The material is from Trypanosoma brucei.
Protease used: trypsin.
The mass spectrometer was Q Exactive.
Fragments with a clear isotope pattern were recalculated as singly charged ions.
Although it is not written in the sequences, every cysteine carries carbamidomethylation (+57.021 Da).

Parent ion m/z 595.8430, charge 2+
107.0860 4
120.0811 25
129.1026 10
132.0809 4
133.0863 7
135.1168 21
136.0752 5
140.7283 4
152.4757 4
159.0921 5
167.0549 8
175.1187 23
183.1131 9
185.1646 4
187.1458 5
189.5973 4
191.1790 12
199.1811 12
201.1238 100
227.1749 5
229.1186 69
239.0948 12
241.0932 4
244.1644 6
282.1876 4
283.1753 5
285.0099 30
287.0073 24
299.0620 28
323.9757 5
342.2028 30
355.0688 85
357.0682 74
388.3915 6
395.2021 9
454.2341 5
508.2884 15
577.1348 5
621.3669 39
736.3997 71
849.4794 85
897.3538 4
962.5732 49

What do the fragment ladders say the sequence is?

Neutral mass 1189.671 Da (precursor m/z 595.8430, 2+).

For the y series, read from the C-terminus and start from water plus a proton (19.018):
y1 175.1187: +156.1009 = R
y3 395.2021: +220.0834 = possibly G + Y (order not shown)
y4 508.2884: +113.0863 = L/I
y5 621.3669: +113.0785 = L/I
y6 736.3997: +115.0328 = D
y7 849.4794: +113.0797 = L/I
y8 962.5732: +113.0938 = L/I
From: last y ion; to: whole peptide (MH+); difference: 228.11 = possibly D + L/I, or E + V, or M + P, or N + N (order not shown)

b ions in order from the N-terminus, measured from a proton (1.007):
b2 229.1186: +228.1113 = possibly D + L/I, or E + V, or M + P (order not shown)
b3 342.2028: +113.0842 = L/I

Together the steps give [228.1113]LLDLL[220.0834]R, with each open stretch written as its mass. Each L may be isoleucine.

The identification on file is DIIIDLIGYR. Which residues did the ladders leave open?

DI weighs 228.111, for the gap of 228.1113.
GY weighs 220.085, for the gap of 220.0834.
Peptide mass: 1189.671 Da (calculated).

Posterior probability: 99%
Fragment assignments:
ion	m/z
Imm-Y	136.0752
y1	175.1187
internal-II-CO	199.1811
a2	201.1238
internal-II	227.1749
b2	229.1186
b3	342.2028
y3	395.2021
y4	508.2884
y5	621.3669
y6	736.3997
y7	849.4794
y8	962.5732